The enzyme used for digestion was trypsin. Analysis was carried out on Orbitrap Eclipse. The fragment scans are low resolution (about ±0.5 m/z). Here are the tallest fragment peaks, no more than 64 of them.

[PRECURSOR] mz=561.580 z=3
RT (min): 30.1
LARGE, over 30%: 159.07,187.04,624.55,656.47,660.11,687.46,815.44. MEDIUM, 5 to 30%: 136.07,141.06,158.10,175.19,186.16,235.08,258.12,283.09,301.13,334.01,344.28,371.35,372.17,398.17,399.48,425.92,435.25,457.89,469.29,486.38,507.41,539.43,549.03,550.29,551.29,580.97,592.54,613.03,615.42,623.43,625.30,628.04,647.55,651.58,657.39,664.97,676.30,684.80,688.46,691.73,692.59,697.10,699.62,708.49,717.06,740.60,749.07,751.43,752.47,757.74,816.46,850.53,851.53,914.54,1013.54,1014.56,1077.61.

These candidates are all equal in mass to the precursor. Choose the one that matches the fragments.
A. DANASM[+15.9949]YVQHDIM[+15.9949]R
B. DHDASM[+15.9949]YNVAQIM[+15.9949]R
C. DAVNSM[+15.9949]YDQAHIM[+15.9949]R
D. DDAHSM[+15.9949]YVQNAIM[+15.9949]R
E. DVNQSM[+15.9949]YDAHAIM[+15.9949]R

DANASM[+15.9949]YVQHDIM[+15.9949]R, choice A. Matching b and y ions: 18 for A, 3 for B, 6 for C, 4 for D and 4 for E.

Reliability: confident, 99%
Peak assignments: a2 159.07 | b11++ 624.55 | y10++ 656.47 | b2 187.04 | y6 815.44 | y5 687.46 | y4 550.29 | y9++ 613.03 | b3 301.13 | y12++ 749.07 | y8++ 539.43 | y7 914.54 | y3 435.25 | y1-NH3 158.10 | y11++ 691.73 | y6 13C 816.46 | immonium Y 136.07 | y8 1077.61 | y7++ 457.89 | b3-H2O 283.09 | y5++ or a4 344.28 | y5 13C 688.46 | y1 175.19 | y4 13C 551.29 | b8-H2O++ 425.92 | y10-H2O++ 647.55